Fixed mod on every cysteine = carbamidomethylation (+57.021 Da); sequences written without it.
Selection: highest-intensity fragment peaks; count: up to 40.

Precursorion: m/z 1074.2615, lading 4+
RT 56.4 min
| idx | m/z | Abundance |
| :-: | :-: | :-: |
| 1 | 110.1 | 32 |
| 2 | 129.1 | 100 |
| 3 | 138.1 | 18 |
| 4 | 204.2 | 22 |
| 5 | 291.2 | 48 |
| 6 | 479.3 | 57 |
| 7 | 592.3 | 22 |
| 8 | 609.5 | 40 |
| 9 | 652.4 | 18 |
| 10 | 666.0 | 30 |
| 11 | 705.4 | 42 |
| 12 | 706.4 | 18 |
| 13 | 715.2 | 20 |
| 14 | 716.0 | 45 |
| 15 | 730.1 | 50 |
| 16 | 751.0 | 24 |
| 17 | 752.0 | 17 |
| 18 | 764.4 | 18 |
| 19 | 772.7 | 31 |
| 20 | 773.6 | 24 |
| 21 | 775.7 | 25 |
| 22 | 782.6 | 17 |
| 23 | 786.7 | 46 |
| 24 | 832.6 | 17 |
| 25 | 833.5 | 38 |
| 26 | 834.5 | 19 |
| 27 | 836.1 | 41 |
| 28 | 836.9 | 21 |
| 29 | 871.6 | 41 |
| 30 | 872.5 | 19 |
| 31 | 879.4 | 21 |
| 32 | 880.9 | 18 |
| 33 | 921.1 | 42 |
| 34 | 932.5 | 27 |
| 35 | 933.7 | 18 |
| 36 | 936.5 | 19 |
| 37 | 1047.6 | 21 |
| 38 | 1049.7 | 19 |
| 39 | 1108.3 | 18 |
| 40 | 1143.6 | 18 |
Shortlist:
  LKCGSGPVHISGQHLVAVEEDAESEDEDEEDVKLLGMSGK - 0.90
Monoisotopic mass: 4293.0053 Da
Precursor mass error: +2.7 ppm
Matched intensity: 63%
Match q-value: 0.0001
From protein: Nucleophosmin (Npm1, Q61937)
Location: 102-141
Precursor neutral mass: 4293.017 Da
Residues whose order the peaks leave open: L1-H9, S11-H14, E19-A22, E23-E30, G36-M37, G39-K40
Assigned peaks: {"110.1": "immonium H", "129.1": "y1-H2O", "204.2": "y2", "291.2": "y3", "479.3": "y5", "592.3": "y6", "705.4": "y7", "706.4": "y7 M+1", "730.1": "b14²⁺", "775.7": "y14²⁺ or y21³⁺", "786.7": "b15²⁺", "833.5": "y8", "834.5": "y8 M+1", "836.1": "b16²⁺", "871.6": "b17²⁺", "921.1": "b18²⁺", "932.5": "y9", "936.5": "b9", "1047.6": "y10", "1049.7": "b10", "1143.6": "b22²⁺"}

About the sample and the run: Organism of origin: Mus musculus. C2C12 myotube nuclear extracts incubated with His-tagged PGC-1α CTD (or no bait), RNase A or RNasin pretreatment; His pull-down, TCA precipitation, trypsin digest, C18 cleanup; nanoLC-MS/MS DDA on Orbitrap Fusion Lumos; Progenesis export. Digestion enzyme: trypsin. Expect fragment mass errors of up to 0.5 m/z.